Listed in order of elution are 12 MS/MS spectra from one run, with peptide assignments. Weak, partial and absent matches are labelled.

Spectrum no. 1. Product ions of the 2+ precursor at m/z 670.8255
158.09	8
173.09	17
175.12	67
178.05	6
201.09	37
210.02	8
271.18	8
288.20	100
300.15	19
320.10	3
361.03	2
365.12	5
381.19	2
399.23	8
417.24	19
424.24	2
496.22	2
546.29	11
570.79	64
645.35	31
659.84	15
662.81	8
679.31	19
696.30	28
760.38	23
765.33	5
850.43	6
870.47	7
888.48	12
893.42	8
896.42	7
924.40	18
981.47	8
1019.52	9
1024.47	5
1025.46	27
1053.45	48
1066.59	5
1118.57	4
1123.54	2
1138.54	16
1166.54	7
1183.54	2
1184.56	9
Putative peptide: AEVMKDVEELR plus a sodium ion in place of a proton (+21.982 Da), site not determined - good, 90%
Measured neutral mass: 1339.636 Da
Peak assignments:
158.09	8	y1-NH3
173.09	17	n/a
175.12	67	y1
178.05	6	n/a
201.09	37	n/a
210.02	8	n/a
271.18	8	y2-NH3
288.20	100	y2
300.15	19	n/a
320.10	3	n/a
361.03	2	n/a
365.12	5	n/a
381.19	2	n/a
399.23	8	y3-H2O
417.24	19	y3
424.24	2	n/a
496.22	2	n/a
546.29	11	y4
570.79	64	n/a
645.35	31	y5
659.84	15	n/a
662.81	8	n/a
679.31	19	n/a
696.30	28	b6
760.38	23	y6
765.33	5	n/a
850.43	6	n/a
870.47	7	y7-H2O
888.48	12	y7
893.42	8	n/a
896.42	7	a8
924.40	18	b8
981.47	8	n/a
1019.52	9	y8
1024.47	5	n/a
1025.46	27	a9
1053.45	48	b9
1066.59	5	n/a
1118.57	4	y9
1123.54	2	n/a
1138.54	16	a10
1166.54	7	b10
1183.54	2	n/a
1184.56	9	n/a

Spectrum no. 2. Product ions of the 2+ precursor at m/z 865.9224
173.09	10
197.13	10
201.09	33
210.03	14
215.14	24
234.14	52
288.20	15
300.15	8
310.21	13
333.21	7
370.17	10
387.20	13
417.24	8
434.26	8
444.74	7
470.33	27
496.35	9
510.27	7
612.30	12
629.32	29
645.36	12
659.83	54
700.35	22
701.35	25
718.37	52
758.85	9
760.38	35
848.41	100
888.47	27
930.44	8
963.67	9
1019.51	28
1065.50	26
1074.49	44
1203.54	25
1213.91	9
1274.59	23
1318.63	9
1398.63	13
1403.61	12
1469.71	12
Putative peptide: unknown
Measured neutral mass: 1729.830 Da

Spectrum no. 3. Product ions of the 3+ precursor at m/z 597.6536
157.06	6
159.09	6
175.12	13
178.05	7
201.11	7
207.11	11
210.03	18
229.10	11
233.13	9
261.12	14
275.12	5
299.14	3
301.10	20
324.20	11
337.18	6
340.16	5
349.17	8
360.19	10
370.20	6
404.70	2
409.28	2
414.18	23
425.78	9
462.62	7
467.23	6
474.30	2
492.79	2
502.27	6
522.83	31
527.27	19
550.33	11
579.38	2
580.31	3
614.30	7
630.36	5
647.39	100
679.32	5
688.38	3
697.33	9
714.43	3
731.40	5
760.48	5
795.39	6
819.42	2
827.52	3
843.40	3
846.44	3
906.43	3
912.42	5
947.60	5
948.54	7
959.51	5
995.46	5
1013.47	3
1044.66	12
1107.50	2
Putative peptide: M[Dioxidation]HLLSTQSTIPYVLR - good, 85%
Modified residues: dioxidation on M1; Calculated monoisotopic mass: 1789.9397 Da; Measured neutral mass: 1789.939 Da
Peak assignments:
157.06	6	n/a
159.09	6	n/a
175.12	13	y1
178.05	7	n/a
201.11	7	n/a
207.11	11	n/a
210.03	18	n/a
229.10	11	n/a
233.13	9	int PY-CO
261.12	14	int PY
275.12	5	n/a
299.14	3	n/a
301.10	20	b2
324.20	11	y5²⁺
337.18	6	n/a
340.16	5	n/a
349.17	8	b6-H2O²⁺
360.19	10	int PYV
370.20	6	n/a
404.70	2	n/a
409.28	2	n/a
414.18	23	b3
425.78	9	n/a
462.62	7	n/a
467.23	6	n/a
474.30	2	n/a
492.79	2	n/a
502.27	6	n/a
522.83	31	n/a
527.27	19	b4
550.33	11	y4
579.38	2	n/a
580.31	3	n/a
614.30	7	b5
630.36	5	y5-NH3
647.39	100	y5
679.32	5	n/a
688.38	3	n/a
697.33	9	b6-H2O
714.43	3	n/a
731.40	5	n/a
760.48	5	y6
795.39	6	n/a
819.42	2	n/a
827.52	3	n/a
843.40	3	b7
846.44	3	n/a
906.43	3	n/a
912.42	5	b8-H2O
947.60	5	n/a
948.54	7	y8
959.51	5	n/a
995.46	5	n/a
1013.47	3	b9-H2O
1044.66	12	n/a
1107.50	2	n/a

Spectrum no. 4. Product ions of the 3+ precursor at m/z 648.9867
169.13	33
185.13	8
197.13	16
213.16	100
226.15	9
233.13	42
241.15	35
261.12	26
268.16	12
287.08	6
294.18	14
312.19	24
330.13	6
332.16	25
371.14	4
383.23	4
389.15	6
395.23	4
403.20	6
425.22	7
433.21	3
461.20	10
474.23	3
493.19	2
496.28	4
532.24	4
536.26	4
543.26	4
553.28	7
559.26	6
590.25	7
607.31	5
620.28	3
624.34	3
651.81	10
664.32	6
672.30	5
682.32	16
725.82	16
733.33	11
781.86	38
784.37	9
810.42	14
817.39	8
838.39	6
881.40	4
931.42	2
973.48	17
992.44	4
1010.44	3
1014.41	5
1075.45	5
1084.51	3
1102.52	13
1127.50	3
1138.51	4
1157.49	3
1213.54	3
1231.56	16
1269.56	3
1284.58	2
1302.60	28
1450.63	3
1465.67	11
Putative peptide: [Delta:H(2)C(2)]-TLAAPYAEEYKEQMFK - good, 85%
Modified residues: an acetaldehyde adduct on the N-terminus; Calculated monoisotopic mass: 1943.9339 Da; Measured neutral mass: 1943.938 Da
Peak assignments:
169.13	33	n/a
185.13	8	int LA
197.13	16	n/a
213.16	100	a2
226.15	9	n/a
233.13	42	int PY-CO
241.15	35	b2
261.12	26	int PY
268.16	12	n/a
287.08	6	n/a
294.18	14	y2
312.19	24	b3
330.13	6	int AEE
332.16	25	int APY
371.14	4	int EQM-H2O
383.23	4	b4
389.15	6	int EQM
395.23	4	n/a
403.20	6	int AAPY
425.22	7	y3
433.21	3	n/a
461.20	10	int PYAE
474.23	3	n/a
493.19	2	int YAEE
496.28	4	n/a
532.24	4	n/a
536.26	4	y4-NH3
543.26	4	n/a
553.28	7	y4
559.26	6	n/a
590.25	7	int PYAEE
607.31	5	n/a
620.28	3	n/a
624.34	3	n/a
651.81	10	y10²⁺
664.32	6	y5-H2O
672.30	5	n/a
682.32	16	y5
725.82	16	n/a
733.33	11	y11²⁺
781.86	38	y12²⁺
784.37	9	n/a
810.42	14	y6
817.39	8	y13²⁺
838.39	6	n/a
881.40	4	n/a
931.42	2	n/a
973.48	17	y7
992.44	4	n/a
1010.44	3	n/a
1014.41	5	n/a
1075.45	5	n/a
1084.51	3	y8-H2O
1102.52	13	y8
1127.50	3	n/a
1138.51	4	n/a
1157.49	3	n/a
1213.54	3	n/a
1231.56	16	y9
1269.56	3	n/a
1284.58	2	y10-H2O
1302.60	28	y10
1450.63	3	n/a
1465.67	11	y11

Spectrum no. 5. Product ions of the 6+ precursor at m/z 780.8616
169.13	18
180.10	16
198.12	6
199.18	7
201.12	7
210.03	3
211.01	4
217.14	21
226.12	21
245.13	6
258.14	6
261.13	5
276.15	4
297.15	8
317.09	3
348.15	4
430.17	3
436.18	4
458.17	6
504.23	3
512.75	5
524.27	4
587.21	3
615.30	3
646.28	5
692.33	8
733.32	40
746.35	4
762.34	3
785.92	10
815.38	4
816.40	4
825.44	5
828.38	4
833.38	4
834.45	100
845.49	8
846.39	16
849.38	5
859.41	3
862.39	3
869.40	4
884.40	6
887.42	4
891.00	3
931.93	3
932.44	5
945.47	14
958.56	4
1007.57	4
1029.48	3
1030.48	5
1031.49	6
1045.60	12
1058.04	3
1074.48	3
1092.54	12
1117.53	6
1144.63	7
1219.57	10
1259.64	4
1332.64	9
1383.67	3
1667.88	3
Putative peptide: IMPQASFDQLHM[Oxidation]VSETVHDVLHAC[Carbamidomethyl]C[Carbamidomethyl]KDEPGHFVLPC[Carbamidomethyl]AEEK isolated at M+2 - speculative, 30% or IM[Oxidation]PQASFDQLHMVSETVHDVLHAC[Carbamidomethyl]C[Carbamidomethyl]KDEPGHFVLPC[Carbamidomethyl]AEEK isolated at M+2 - speculative, 20%
Measured neutral mass: 4679.126 Da (M+2 peak)
Peak assignments under the best match:
169.13	18	n/a
180.10	16	n/a
198.12	6	n/a
199.18	7	n/a
201.12	7	n/a
210.03	3	n/a
211.01	4	n/a
217.14	21	a2
226.12	21	n/a
245.13	6	b2
258.14	6	y2-H2O
261.13	5	n/a
276.15	4	y2
297.15	8	int PQA
317.09	3	n/a
348.15	4	n/a
430.17	3	n/a
436.18	4	n/a
458.17	6	int PC[Carbamidomethyl]AE
504.23	3	n/a
512.75	5	n/a
524.27	4	n/a
587.21	3	int PC[Carbamidomethyl]AEE
615.30	3	y10²⁺
646.28	5	int PQASFD
692.33	8	y12²⁺
733.32	40	y6
746.35	4	n/a
762.34	3	n/a
785.92	10	n/a
815.38	4	n/a
816.40	4	n/a
825.44	5	n/a
828.38	4	y7-H2O
833.38	4	n/a
834.45	100	n/a
845.49	8	n/a
846.39	16	y7
849.38	5	n/a
859.41	3	n/a
862.39	3	n/a
869.40	4	n/a
884.40	6	n/a
887.42	4	n/a
891.00	3	n/a
931.93	3	n/a
932.44	5	n/a
945.47	14	y8
958.56	4	n/a
1007.57	4	n/a
1029.48	3	n/a
1030.48	5	n/a
1031.49	6	n/a
1045.60	12	n/a
1058.04	3	n/a
1074.48	3	n/a
1092.54	12	y9
1117.53	6	n/a
1144.63	7	n/a
1219.57	10	n/a
1259.64	4	n/a
1332.64	9	n/a
1383.67	3	y12
1667.88	3	n/a

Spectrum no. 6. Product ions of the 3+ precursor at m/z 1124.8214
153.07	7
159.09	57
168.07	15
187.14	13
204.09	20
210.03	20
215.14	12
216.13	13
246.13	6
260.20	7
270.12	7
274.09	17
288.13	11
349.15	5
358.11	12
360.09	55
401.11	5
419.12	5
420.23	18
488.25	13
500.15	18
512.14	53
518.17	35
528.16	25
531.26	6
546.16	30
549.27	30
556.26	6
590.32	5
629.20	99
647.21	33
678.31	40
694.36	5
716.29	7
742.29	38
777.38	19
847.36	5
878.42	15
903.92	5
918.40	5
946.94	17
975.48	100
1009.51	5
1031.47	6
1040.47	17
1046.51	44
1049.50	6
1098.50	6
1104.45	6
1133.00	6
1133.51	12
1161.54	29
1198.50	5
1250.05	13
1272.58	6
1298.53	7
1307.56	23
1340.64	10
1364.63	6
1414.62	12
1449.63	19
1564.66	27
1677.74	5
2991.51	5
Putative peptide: C[Pyro-carbamidomethyl]DTWTINSFADGESKIDC[Carbamidomethyl]QDAPTVEEC[Carbamidomethyl]IK - fair, 70%
Measured neutral mass: 3371.442 Da
Peak assignments:
153.07	7	n/a
159.09	57	imm. W
168.07	15	n/a
187.14	13	int TI-CO
204.09	20	n/a
210.03	20	n/a
215.14	12	int TI
216.13	13	int SK
246.13	6	n/a
260.20	7	y2
270.12	7	int TW-H2O
274.09	17	n/a
288.13	11	int TW
349.15	5	int NSF
358.11	12	n/a
360.09	55	b3
401.11	5	int EEC[Carbamidomethyl]-H2O
419.12	5	int EEC[Carbamidomethyl]
420.23	18	y3
488.25	13	y8²⁺
500.15	18	n/a
512.14	53	n/a
518.17	35	a4
528.16	25	b4-H2O
531.26	6	y4-H2O
546.16	30	b4
549.27	30	y4
556.26	6	int PTVEE
590.32	5	n/a
629.20	99	b5-H2O
647.21	33	b5
678.31	40	y5
694.36	5	n/a
716.29	7	int PTVEEC[Carbamidomethyl]
742.29	38	b6-H2O
777.38	19	y6
847.36	5	n/a
878.42	15	y7
903.92	5	n/a
918.40	5	n/a
946.94	17	y16²⁺
975.48	100	y8
1009.51	5	n/a
1031.47	6	y18-NH3²⁺
1040.47	17	n/a
1046.51	44	y9
1049.50	6	n/a
1098.50	6	n/a
1104.45	6	n/a
1133.00	6	y20²⁺
1133.51	12	y20²⁺ 13C
1161.54	29	y10
1198.50	5	n/a
1250.05	13	y22²⁺
1272.58	6	y11-NH3
1298.53	7	b23²⁺
1307.56	23	n/a
1340.64	10	n/a
1364.63	6	n/a
1414.62	12	n/a
1449.63	19	y12
1564.66	27	y13
1677.74	5	y14
2991.51	5	n/a

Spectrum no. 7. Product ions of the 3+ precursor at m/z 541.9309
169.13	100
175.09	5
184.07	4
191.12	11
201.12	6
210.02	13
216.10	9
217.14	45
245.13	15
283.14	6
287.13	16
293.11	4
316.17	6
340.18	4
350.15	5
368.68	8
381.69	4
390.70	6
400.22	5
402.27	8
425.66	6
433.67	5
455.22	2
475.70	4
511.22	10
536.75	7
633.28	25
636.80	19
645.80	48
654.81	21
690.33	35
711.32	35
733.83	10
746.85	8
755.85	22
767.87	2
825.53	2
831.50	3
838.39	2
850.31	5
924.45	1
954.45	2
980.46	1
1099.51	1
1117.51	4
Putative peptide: LMAFYETISQAIKA with a calcium ion in place of two protons (+37.947 Da) (unlocalised) - tentative, 40%
Measured neutral mass: 1622.771 Da
Peak assignments:
169.13	100	n/a
175.09	5	n/a
184.07	4	n/a
191.12	11	n/a
201.12	6	y2-NH3
210.02	13	n/a
216.10	9	n/a
217.14	45	a2
245.13	15	b2
283.14	6	n/a
287.13	16	int SQA
293.11	4	n/a
316.17	6	b3
340.18	4	n/a
350.15	5	int MAF
368.68	8	n/a
381.69	4	n/a
390.70	6	n/a
400.22	5	int ISQA
402.27	8	y4
425.66	6	n/a
433.67	5	n/a
455.22	2	n/a
475.70	4	n/a
511.22	10	n/a
536.75	7	n/a
633.28	25	n/a
636.80	19	n/a
645.80	48	y11-H2O²⁺
654.81	21	y11²⁺
690.33	35	y12²⁺
711.32	35	n/a
733.83	10	n/a
746.85	8	y13-H2O²⁺
755.85	22	y13²⁺
767.87	2	b13²⁺
825.53	2	n/a
831.50	3	y8
838.39	2	n/a
850.31	5	n/a
924.45	1	n/a
954.45	2	n/a
980.46	1	n/a
1099.51	1	n/a
1117.51	4	n/a

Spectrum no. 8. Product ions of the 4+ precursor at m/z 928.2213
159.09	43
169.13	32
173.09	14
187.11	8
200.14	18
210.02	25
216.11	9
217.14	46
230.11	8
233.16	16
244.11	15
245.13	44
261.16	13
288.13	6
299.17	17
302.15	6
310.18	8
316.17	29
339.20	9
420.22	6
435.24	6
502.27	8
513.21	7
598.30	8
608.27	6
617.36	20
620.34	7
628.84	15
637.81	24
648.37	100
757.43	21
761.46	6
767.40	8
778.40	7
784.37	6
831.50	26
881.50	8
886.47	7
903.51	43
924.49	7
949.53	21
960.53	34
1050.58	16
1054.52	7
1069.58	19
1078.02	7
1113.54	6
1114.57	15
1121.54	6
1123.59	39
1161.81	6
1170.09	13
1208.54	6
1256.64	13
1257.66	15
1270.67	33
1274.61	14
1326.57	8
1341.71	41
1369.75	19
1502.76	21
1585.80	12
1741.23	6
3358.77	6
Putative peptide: LTGGRPQVAFSAALWDTGDAAGNTGPFTTSIPLQYK isolated at M+1 - tentative, 45% or LTGGRPQVAFSAALWDTGDAAGN[Deamidated]TGPFTTSIPLQYK - speculative, 15%
Measured neutral mass: 3708.856 Da (M+1 peak)
Peak assignments under the best match:
159.09	43	imm. W
169.13	32	n/a
173.09	14	n/a
187.11	8	n/a
200.14	18	n/a
210.02	25	n/a
216.11	9	n/a
217.14	46	n/a
230.11	8	int SAA
233.16	16	n/a
244.11	15	n/a
245.13	44	n/a
261.16	13	n/a
288.13	6	n/a
299.17	17	int QVA
302.15	6	int GPF
310.18	8	y2
316.17	29	y5-NH3²⁺
339.20	9	int PLQ
420.22	6	y3-H2O
435.24	6	n/a
502.27	8	int PLQY
513.21	7	n/a
598.30	8	n/a
608.27	6	n/a
617.36	20	n/a
620.34	7	b13-NH3²⁺
628.84	15	b13²⁺
637.81	24	n/a
648.37	100	y5
757.43	21	n/a
761.46	6	y6
767.40	8	n/a
778.40	7	n/a
784.37	6	n/a
831.50	26	n/a
881.50	8	n/a
886.47	7	b17²⁺
903.51	43	n/a
924.49	7	n/a
949.53	21	y8
960.53	34	n/a
1050.58	16	y9
1054.52	7	n/a
1069.58	19	n/a
1078.02	7	n/a
1113.54	6	n/a
1114.57	15	n/a
1121.54	6	n/a
1123.59	39	n/a
1161.81	6	n/a
1170.09	13	n/a
1208.54	6	n/a
1256.64	13	n/a
1257.66	15	n/a
1270.67	33	n/a
1274.61	14	n/a
1326.57	8	n/a
1341.71	41	n/a
1369.75	19	b14
1502.76	21	n/a
1585.80	12	n/a
1741.23	6	n/a
3358.77	6	n/a

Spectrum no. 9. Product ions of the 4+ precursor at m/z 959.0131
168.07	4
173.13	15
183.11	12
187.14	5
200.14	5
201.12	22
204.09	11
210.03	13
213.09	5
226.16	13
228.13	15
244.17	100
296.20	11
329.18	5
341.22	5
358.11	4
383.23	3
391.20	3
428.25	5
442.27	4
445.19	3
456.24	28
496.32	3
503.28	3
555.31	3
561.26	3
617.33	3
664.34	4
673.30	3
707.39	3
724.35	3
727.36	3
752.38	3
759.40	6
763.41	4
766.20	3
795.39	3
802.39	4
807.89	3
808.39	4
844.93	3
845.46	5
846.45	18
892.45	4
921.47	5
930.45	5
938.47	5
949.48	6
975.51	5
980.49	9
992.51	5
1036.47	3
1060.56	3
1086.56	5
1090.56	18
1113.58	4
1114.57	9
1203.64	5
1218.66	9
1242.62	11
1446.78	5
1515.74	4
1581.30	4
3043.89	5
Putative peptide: VTLNLQSQYHGKELTTNMIIVDLKMLSGFVPDPK isolated at M+3 - good, 90%
Modified residues: none; Calculated monoisotopic mass: 3829.0158 Da; Measured neutral mass: 3832.023 Da (M+3 peak)
Peak assignments:
168.07	4	n/a
173.13	15	a2
183.11	12	b2-H2O
187.14	5	n/a
200.14	5	int LN-CO
201.12	22	b2
204.09	11	n/a
210.03	13	n/a
213.09	5	int PD
226.16	13	y2-H2O
228.13	15	int LN
244.17	100	y2
296.20	11	b3-H2O
329.18	5	int TLN
341.22	5	int LNL
358.11	4	n/a
383.23	3	n/a
391.20	3	int SGFV
428.25	5	b4
442.27	4	int TLNL
445.19	3	n/a
456.24	28	y4
496.32	3	n/a
503.28	3	n/a
555.31	3	y5
561.26	3	n/a
617.33	3	n/a
664.34	4	n/a
673.30	3	n/a
707.39	3	n/a
724.35	3	n/a
727.36	3	n/a
752.38	3	n/a
759.40	6	y7
763.41	4	n/a
766.20	3	n/a
795.39	3	n/a
802.39	4	n/a
807.89	3	n/a
808.39	4	n/a
844.93	3	n/a
845.46	5	n/a
846.45	18	y8
892.45	4	n/a
921.47	5	n/a
930.45	5	n/a
938.47	5	n/a
949.48	6	n/a
975.51	5	n/a
980.49	9	n/a
992.51	5	n/a
1036.47	3	n/a
1060.56	3	n/a
1086.56	5	b19²⁺
1090.56	18	y10
1113.58	4	n/a
1114.57	9	n/a
1203.64	5	n/a
1218.66	9	y11
1242.62	11	n/a
1446.78	5	y13
1515.74	4	n/a
1581.30	4	y28²⁺
3043.89	5	n/a

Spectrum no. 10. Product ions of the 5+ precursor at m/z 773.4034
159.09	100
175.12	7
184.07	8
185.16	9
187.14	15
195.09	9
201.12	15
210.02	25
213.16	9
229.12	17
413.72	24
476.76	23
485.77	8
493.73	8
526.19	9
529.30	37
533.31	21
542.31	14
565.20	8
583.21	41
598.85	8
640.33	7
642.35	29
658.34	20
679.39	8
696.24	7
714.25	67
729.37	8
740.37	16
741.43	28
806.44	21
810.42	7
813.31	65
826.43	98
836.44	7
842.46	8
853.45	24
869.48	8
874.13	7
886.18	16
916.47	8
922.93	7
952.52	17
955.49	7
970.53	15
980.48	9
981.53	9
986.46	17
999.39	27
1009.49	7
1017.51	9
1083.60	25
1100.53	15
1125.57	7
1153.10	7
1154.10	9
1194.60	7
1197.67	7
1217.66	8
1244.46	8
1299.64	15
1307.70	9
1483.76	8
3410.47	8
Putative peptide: GRIDTVVQTLLVEAEGTQETVSHNALLC[Carbamidomethyl]PAEGPVEK isolated at M+2 - good, 85%
Modified residues: carbamidomethylation on C28; Calculated monoisotopic mass: 3859.9626 Da; Measured neutral mass: 3861.981 Da (M+2 peak)
Peak assignments:
159.09	100	n/a
175.12	7	n/a
184.07	8	n/a
185.16	9	n/a
187.14	15	n/a
195.09	9	n/a
201.12	15	n/a
210.02	25	n/a
213.16	9	n/a
229.12	17	n/a
413.72	24	y8²⁺
476.76	23	b9-H2O²⁺
485.77	8	b9²⁺
493.73	8	y9²⁺
526.19	9	n/a
529.30	37	y5
533.31	21	b10-H2O²⁺
542.31	14	b10²⁺
565.20	8	n/a
583.21	41	n/a
598.85	8	b11²⁺
640.33	7	y6-H2O
642.35	29	b6
658.34	20	y6
679.39	8	n/a
696.24	7	n/a
714.25	67	n/a
729.37	8	y7
740.37	16	n/a
741.43	28	b7
806.44	21	n/a
810.42	7	n/a
813.31	65	n/a
826.43	98	y8
836.44	7	n/a
842.46	8	n/a
853.45	24	n/a
869.48	8	b8
874.13	7	n/a
886.18	16	n/a
916.47	8	n/a
922.93	7	n/a
952.52	17	b9-H2O
955.49	7	n/a
970.53	15	b9
980.48	9	n/a
981.53	9	n/a
986.46	17	y9
999.39	27	n/a
1009.49	7	n/a
1017.51	9	n/a
1083.60	25	b10
1100.53	15	n/a
1125.57	7	n/a
1153.10	7	n/a
1154.10	9	n/a
1194.60	7	y11-H2O
1197.67	7	n/a
1217.66	8	n/a
1244.46	8	n/a
1299.64	15	n/a
1307.70	9	n/a
1483.76	8	n/a
3410.47	8	n/a

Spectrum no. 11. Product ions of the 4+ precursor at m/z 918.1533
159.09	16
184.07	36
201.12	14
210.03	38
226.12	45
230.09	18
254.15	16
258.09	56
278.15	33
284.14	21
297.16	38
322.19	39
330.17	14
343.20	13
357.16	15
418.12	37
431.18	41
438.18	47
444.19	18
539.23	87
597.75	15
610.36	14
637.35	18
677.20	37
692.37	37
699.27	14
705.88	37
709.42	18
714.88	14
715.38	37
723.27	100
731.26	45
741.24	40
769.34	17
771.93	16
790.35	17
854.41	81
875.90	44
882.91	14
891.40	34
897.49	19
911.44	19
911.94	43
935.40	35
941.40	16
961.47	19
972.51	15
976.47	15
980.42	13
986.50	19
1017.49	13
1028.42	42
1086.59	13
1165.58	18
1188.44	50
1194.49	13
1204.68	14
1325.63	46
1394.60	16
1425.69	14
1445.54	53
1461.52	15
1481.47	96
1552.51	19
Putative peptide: MPQASFQEM[Oxidation]AGMVDKIVATVAPC[Carbamidomethyl]C[Carbamidomethyl]SGDMVTC[Carbamidomethyl]MK isolated at M+3 - tentative, 55% or M[Oxidation]PQASFQEMAGMVDKIVATVAPC[Carbamidomethyl]C[Carbamidomethyl]SGDMVTC[Carbamidomethyl]MK isolated at M+3 - speculative, 30%
Measured neutral mass: 3668.584 Da (M+3 peak)
Peak assignments under the best match:
159.09	16	n/a
184.07	36	n/a
201.12	14	n/a
210.03	38	n/a
226.12	45	n/a
230.09	18	n/a
254.15	16	n/a
258.09	56	n/a
278.15	33	y2
284.14	21	n/a
297.16	38	int PQA
322.19	39	n/a
330.17	14	n/a
343.20	13	int VDK
357.16	15	b3
418.12	37	int PC[Carbamidomethyl]C[Carbamidomethyl]
431.18	41	n/a
438.18	47	y3
444.19	18	n/a
539.23	87	y4
597.75	15	n/a
610.36	14	n/a
637.35	18	n/a
677.20	37	int PC[Carbamidomethyl]C[Carbamidomethyl]SGD
692.37	37	n/a
699.27	14	n/a
705.88	37	n/a
709.42	18	n/a
714.88	14	n/a
715.38	37	n/a
723.27	100	y12²⁺
731.26	45	n/a
741.24	40	n/a
769.34	17	y6
771.93	16	n/a
790.35	17	b7
854.41	81	n/a
875.90	44	n/a
882.91	14	n/a
891.40	34	n/a
897.49	19	n/a
911.44	19	n/a
911.94	43	n/a
935.40	35	y17-NH3²⁺
941.40	16	y8
961.47	19	n/a
972.51	15	n/a
976.47	15	n/a
980.42	13	n/a
986.50	19	n/a
1017.49	13	b19-H2O²⁺
1028.42	42	y9
1086.59	13	n/a
1165.58	18	n/a
1188.44	50	y10
1194.49	13	b11
1204.68	14	n/a
1325.63	46	n/a
1394.60	16	n/a
1425.69	14	n/a
1445.54	53	y12
1461.52	15	n/a
1481.47	96	n/a
1552.51	19	n/a

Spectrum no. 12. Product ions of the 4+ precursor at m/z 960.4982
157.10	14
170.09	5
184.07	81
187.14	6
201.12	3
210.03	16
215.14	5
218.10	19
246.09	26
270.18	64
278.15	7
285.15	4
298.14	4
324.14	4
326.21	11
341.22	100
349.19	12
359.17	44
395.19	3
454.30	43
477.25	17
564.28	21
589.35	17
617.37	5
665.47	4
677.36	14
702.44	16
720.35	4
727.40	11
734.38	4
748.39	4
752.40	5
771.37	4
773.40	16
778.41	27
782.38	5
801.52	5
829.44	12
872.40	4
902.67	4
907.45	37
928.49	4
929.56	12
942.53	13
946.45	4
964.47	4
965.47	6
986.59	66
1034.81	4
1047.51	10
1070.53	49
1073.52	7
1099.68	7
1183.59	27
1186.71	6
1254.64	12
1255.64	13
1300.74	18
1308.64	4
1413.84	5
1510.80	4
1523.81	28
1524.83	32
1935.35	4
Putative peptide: NMLPDTVSSTYITIEGDSLADTVINSIGGAVLSELIK isolated at M+2 - good, 90%
Modified residues: none; Calculated monoisotopic mass: 3835.9653 Da; Measured neutral mass: 3837.964 Da (M+2 peak)
Peak assignments:
157.10	14	n/a
170.09	5	n/a
184.07	81	n/a
187.14	6	y3²⁺
201.12	3	n/a
210.03	16	n/a
215.14	5	n/a
218.10	19	a2
246.09	26	b2
270.18	64	n/a
278.15	7	n/a
285.15	4	int GGAV
298.14	4	n/a
324.14	4	n/a
326.21	11	n/a
341.22	100	int GAVL
349.19	12	n/a
359.17	44	b3
395.19	3	n/a
454.30	43	n/a
477.25	17	n/a
564.28	21	n/a
589.35	17	y5
617.37	5	n/a
665.47	4	n/a
677.36	14	n/a
702.44	16	y6
720.35	4	n/a
727.40	11	n/a
734.38	4	n/a
748.39	4	n/a
752.40	5	n/a
771.37	4	b7
773.40	16	n/a
778.41	27	n/a
782.38	5	n/a
801.52	5	y7
829.44	12	n/a
872.40	4	n/a
902.67	4	n/a
907.45	37	n/a
928.49	4	n/a
929.56	12	y9
942.53	13	n/a
946.45	4	n/a
964.47	4	n/a
965.47	6	n/a
986.59	66	y10
1034.81	4	n/a
1047.51	10	n/a
1070.53	49	n/a
1073.52	7	n/a
1099.68	7	y11
1183.59	27	n/a
1186.71	6	y12
1254.64	12	n/a
1255.64	13	n/a
1300.74	18	y13
1308.64	4	n/a
1413.84	5	y14
1510.80	4	n/a
1523.81	28	n/a
1524.83	32	n/a
1935.35	4	n/a

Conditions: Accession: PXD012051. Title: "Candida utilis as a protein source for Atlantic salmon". Taxon: Salmo salar. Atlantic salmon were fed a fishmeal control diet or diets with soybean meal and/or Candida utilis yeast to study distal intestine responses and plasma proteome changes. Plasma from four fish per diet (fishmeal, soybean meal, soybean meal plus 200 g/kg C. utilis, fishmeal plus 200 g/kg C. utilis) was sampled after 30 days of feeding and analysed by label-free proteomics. Plasma diluted to 40 µg protein, in-solution trypsin digestion, ZipTip C18 cleanup; nanoLC on 50 cm Acclaim PepMap C18 coupled to Q Exactive, DDA top-10 HCD, label-free MS1 quantification with MaxQuant. Sample details: material: blood plasma. Protease: trypsin. Instrument for these spectra: Q Exactive.